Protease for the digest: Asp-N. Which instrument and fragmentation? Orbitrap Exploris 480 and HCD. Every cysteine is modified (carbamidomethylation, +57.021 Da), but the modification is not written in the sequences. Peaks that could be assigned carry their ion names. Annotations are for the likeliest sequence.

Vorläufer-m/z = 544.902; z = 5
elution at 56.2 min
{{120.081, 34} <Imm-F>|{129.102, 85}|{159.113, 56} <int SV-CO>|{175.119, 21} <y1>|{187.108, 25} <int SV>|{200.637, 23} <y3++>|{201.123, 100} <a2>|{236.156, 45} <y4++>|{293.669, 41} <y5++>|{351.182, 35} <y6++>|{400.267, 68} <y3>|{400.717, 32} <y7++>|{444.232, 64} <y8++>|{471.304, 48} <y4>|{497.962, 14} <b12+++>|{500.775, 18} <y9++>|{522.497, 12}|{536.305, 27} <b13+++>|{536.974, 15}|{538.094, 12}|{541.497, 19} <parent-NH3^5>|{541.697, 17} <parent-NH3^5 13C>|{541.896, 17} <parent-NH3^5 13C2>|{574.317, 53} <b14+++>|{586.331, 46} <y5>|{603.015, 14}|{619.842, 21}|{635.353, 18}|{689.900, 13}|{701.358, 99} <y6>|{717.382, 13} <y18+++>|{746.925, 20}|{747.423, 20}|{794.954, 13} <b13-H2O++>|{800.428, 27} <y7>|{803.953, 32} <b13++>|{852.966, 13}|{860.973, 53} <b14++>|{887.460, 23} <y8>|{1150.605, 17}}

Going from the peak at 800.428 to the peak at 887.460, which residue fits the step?
Between the peaks lies a gap of 87.032, matching serine (S), for which the residue mass is 87.032.

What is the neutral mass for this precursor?
(m/z − 1.00728) × 5 = 2719.474 Da.

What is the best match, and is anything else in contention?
{"DIKTLPKKRTYFDNLSVDDAPKR": "confident, 99%"}

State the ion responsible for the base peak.
That peak, m/z 201.123, is a2: the first 2 residues (DI), charge 1+, minus CO.

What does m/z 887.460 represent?
The m/z 887.460 peak is y8, meaning the last 8 residues (SVDDAPKR), charge 1+.